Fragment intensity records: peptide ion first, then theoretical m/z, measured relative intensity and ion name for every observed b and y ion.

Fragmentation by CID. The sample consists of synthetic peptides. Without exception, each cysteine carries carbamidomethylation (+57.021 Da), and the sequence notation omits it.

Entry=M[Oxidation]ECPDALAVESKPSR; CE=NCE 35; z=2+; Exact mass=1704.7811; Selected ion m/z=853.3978
mz,norm. int. %,annotation
262.1510,1,y2
277.0853,6,b2
359.2037,39,y3
401.7245,1,y7++
437.1159,39,b3
437.2431,39,y8++
487.2987,12,y4
493.7851,1,y9++
529.3036,4,y10++
534.1687,1,b4
574.3307,42,y5
586.8171,3,y11++
635.3435,13,y12++
649.1956,15,b5
674.2996,2,b12++
703.3734,54,y6
715.3588,75,y13++
720.2327,11,b6
779.8801,4,y14++
802.4418,41,y7
833.3168,15,b7
873.4789,63,y8
904.3539,11,b8
986.5629,33,y9
1003.4223,16,b9
1057.6000,50,y10
1132.4650,15,b10
1172.6270,5,y11
1219.4969,6,b11
1269.6797,100,y12
1347.5919,12,b12
1429.7104,11,y13
1444.6447,1,b13
1531.6768,1,b14
1558.7529,1,y14

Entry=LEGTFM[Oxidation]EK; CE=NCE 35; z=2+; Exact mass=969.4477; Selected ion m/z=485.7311
mz,norm. int. %,annotation
147.1128,1,y1
243.1339,32,b2
276.1554,1,y2
285.6332,1,y4++
300.1554,2,b3
336.1571,1,y5++
364.6678,1,y6++
401.2031,3,b4
423.1908,2,y3
429.1891,3,y7++
548.2715,1,b5
570.2592,8,y4
671.3069,3,y5
695.3069,1,b6
728.3284,100,y6
824.3495,1,b7
857.3710,7,y7

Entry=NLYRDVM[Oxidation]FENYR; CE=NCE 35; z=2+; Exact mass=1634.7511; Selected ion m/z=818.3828
mz,norm. int. %,annotation
338.1823,10,y2
381.2007,2,b6++
391.1976,15,b3
438.1895,1,y6++
452.2252,71,y3
487.7237,3,y7++
528.2526,2,b8++
545.2371,3,y8++
547.2987,24,b4
581.2678,11,y4
623.2877,6,y9++
649.7953,4,b10++
662.3256,100,b5
704.8193,14,y10++
728.3362,31,y5
731.3270,14,b11++
761.3614,45,y11++
761.3940,45,b6
875.3716,16,y6
908.4294,16,b7
974.4400,48,y7
1055.4979,11,b8
1089.4669,29,y8
1184.5405,53,b9
1245.5681,1,y9
1298.5834,14,b10
1408.6315,1,y10
1461.6467,14,b11
1521.7155,1,y11

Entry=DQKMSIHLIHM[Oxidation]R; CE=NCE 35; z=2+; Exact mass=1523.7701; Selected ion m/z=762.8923
mz,norm. int. %,annotation
244.0928,3,b2
322.1544,6,y2
352.1758,1,b6++
372.1878,3,b3
459.2133,22,y3
468.2658,2,y7++
477.2473,1,b8++
503.2282,17,b4
511.7818,1,y8++
572.2973,23,y4
577.3021,7,y9++
590.2603,6,b5
602.3188,1,b10++
641.3495,27,y10++
685.3814,26,y5
703.3444,14,b6
705.3788,100,y11++
822.4403,45,y6
840.4033,13,b7
935.5244,16,y7
953.4873,24,b8
1022.5564,33,y8
1066.5714,38,b9
1153.5969,27,y9
1203.6302,14,b10
1281.6919,3,y10
1350.6656,5,b11